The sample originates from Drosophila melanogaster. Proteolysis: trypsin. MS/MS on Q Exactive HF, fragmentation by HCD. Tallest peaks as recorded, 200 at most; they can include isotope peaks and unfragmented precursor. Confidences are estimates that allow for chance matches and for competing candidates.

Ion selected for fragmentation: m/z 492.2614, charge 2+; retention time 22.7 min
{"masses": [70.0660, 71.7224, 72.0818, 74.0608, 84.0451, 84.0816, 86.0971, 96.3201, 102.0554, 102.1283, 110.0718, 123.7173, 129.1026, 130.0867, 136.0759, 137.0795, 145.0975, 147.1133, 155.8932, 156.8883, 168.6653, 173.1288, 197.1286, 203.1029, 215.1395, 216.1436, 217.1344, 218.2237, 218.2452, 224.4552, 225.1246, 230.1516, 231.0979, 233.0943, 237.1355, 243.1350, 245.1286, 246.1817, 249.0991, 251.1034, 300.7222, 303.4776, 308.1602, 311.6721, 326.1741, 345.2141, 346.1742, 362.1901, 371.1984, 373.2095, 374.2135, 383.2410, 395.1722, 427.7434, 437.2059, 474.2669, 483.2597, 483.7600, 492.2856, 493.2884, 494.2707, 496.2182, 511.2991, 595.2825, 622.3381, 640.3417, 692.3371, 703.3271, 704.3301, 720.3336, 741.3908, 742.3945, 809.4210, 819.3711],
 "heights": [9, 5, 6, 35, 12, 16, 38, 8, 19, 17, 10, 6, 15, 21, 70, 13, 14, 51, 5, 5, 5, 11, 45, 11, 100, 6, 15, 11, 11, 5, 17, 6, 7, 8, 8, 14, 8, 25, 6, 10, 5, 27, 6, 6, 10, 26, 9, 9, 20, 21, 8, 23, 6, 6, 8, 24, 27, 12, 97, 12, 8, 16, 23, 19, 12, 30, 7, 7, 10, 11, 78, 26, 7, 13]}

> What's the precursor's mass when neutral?
982.508 Da, calculated as (m/z − 1.00728) × 2.

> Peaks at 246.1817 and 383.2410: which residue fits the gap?
The residue mass of histidine (H) is 137.0589, which matches the gap of 137.0593.

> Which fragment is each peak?
147.1133 = y1 +K, 246.1817 = y2 +V, 383.2410 = y3 +H, 511.2991 = y4 +Q, 640.3417 = y5 +E, 741.3908 = y6 +T, 371.1984 = y6 2+, 427.7434 = y7 2+ +L, 243.1350 = b2 +EL, 129.1026 = y1-H2O, 130.0867 = y1-NH3, 493.2884 = y4-H2O, 494.2707 = y4-NH3, 622.3381 = y5-H2O, 311.6721 = y5-H2O 2+, 362.1901 = y6-H2O 2+, 225.1246 = b2-H2O, 326.1741 = b3-H2O, 720.3336 = b6-H2O, 102.0554 = a1, 215.1395 = a2, 483.2597 = parent-H2O 2+, 203.1029 = TE-CO internal, 231.0979 = TE internal, 237.1355 = HV internal, 496.2182 = TEQH internal, 72.0818 = V immonium, 74.0608 = T immonium, 84.0451 = E-H2O immonium, 84.0816 = K-NH3 immonium, 86.0971 = L/I immonium, 110.0718 = H immonium, 216.1436 = a2 isotope, 483.7600 = parent-H2O 2+ isotope, 742.3945 = y6 isotope

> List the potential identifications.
{"ELTEQHVK": 0.99}

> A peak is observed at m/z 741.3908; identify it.
The ion observed at m/z 741.3908 is y6. It represents the last 6 residues (TEQHVK), charge 1+.